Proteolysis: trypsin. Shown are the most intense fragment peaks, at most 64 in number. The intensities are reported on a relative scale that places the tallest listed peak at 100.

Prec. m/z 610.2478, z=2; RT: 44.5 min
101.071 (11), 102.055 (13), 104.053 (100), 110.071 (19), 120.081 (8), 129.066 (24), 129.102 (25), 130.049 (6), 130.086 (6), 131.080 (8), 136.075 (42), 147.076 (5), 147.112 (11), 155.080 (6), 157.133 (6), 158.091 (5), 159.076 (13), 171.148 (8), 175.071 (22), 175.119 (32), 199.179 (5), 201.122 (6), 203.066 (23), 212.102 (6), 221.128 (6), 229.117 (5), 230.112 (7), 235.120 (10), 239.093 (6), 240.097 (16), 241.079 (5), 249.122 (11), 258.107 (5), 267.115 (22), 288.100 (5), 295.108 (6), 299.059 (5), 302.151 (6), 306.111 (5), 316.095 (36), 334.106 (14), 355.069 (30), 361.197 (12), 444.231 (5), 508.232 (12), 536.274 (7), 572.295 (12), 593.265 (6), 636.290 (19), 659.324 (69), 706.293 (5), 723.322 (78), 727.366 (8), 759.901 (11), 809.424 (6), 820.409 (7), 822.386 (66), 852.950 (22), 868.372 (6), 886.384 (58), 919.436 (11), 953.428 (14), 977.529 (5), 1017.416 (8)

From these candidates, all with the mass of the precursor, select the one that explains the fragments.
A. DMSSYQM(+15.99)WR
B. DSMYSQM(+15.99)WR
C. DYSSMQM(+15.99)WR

DSMYSQM(+15.99)WR (B).

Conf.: 0.99
Peak labels: [(104.053, "imm(M)"), (723.322, "y5"), (659.324, "y5-64"), (822.386, "y6-64"), (886.384, "y6"), (136.075, "imm(Y)"), (316.095, "b3-18"), (175.119, "y1"), (203.066, "b2"), (267.115, "internal MY-28"), (175.071, "a2"), (636.290, "y4"), (953.428, "y7-64"), (334.106, "b3"), (572.295, "y4-64"), (361.197, "y2"), (508.232, "y3"), (101.071, "imm(Q)"), (1017.416, "y7"), (295.108, "internal MY"), (868.372, "y6-18"), (158.091, "y1-17"), (444.231, "y3-64"), (706.293, "y5-17"), (306.111, "a3")]